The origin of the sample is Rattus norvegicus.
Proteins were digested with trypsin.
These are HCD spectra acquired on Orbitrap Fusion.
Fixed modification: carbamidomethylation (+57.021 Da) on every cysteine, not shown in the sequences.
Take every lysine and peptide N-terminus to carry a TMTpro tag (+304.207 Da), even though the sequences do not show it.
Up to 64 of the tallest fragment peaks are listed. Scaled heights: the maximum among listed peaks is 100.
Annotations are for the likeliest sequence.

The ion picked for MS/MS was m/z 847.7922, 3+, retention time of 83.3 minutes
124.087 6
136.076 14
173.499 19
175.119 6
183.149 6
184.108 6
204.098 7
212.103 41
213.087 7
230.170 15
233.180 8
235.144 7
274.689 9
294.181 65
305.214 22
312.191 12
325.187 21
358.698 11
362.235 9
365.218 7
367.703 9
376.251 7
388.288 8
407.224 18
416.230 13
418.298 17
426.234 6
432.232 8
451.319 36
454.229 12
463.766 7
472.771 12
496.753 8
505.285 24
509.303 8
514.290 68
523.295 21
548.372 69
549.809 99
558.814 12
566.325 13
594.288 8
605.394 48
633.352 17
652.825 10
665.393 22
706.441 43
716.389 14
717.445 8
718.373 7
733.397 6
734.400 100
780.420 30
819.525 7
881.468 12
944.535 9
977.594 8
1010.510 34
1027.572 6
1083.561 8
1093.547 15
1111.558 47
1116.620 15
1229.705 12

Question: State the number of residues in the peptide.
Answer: A total of 19 residues.

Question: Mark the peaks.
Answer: y1+ +K (451.319), y2+ +P (548.372), y2++ (274.689), y3+ +G (605.394), y4+ +T (706.441), y5+ +L (819.525), y7+ +GT (977.594), b1+ +G (362.235), b2+ +F (509.303), b3+ +G (566.325), b4+ +V (665.393), b5+ +D (780.420), b6+ +T (881.468), b7+ +E (1010.510), b8+ +T (1111.558), b8-H2O+ (1093.547), a8+ (1083.561), int(PNL) (325.187), int(TPNL) (426.234), int(PNLE) (454.229), tag ion (305.214)

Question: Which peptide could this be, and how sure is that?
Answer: GFGVDTETPNLEGTLTGPK (99%)

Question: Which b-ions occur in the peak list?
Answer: b1, b2, b3, b4, b5, b6, b7 and b8.

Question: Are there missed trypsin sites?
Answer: It has none.

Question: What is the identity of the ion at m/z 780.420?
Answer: What appears at m/z 780.420 is b5+, namely the first 5 residues (GFGVD), charge 1+.